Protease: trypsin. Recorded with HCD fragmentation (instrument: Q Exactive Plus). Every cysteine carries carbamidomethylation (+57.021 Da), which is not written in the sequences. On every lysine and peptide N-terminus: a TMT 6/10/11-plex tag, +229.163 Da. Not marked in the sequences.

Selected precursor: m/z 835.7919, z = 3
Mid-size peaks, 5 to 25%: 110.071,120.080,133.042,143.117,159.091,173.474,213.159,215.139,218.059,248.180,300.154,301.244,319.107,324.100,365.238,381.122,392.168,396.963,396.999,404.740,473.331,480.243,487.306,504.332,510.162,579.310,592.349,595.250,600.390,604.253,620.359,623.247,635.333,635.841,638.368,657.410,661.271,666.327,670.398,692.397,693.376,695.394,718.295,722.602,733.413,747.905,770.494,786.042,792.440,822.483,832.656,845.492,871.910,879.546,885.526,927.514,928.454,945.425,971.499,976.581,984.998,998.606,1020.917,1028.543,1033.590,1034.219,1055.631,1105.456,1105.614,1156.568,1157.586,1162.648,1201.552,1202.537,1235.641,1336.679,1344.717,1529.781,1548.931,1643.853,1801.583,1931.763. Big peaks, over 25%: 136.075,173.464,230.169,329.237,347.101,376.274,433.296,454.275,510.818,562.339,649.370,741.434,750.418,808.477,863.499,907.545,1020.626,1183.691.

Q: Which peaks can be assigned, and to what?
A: 133.042 is imm. C(cam) | 136.075 is imm. Y | 213.159 is int LV | 215.139 is int LT | 218.059 is int CG | 230.169 is cleaved tag | 300.154 is int GEI | 301.244 is a1 | 324.100 is int YC | 329.237 is b1 | 347.101 is int CGE | 376.274 is y1 | 381.122 is int YCG | 433.296 is y2 | 480.243 is int PPN[Deamidated]GL | 510.162 is int YCGE | 562.339 is y3 | 579.310 is int PPN[Deamidated]GLV | 620.359 is b4-H2O | 638.368 is b4 | 649.370 is y4 | 695.394 is b5 | 750.418 is y5 | 808.477 is b6 | 845.492 is y6-H2O | 863.499 is y6 | 879.546 is a7 | 907.545 is b7 | 976.581 is y7 | 1020.626 is b8 | 1105.614 is y8 | 1162.648 is y9 | 1183.691 is b9 | 1529.781 is b12

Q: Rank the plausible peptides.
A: VPPN[Deamidated]GLVIYCGEILTSEGK (prob. 98%)

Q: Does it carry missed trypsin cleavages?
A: No missed cleavages.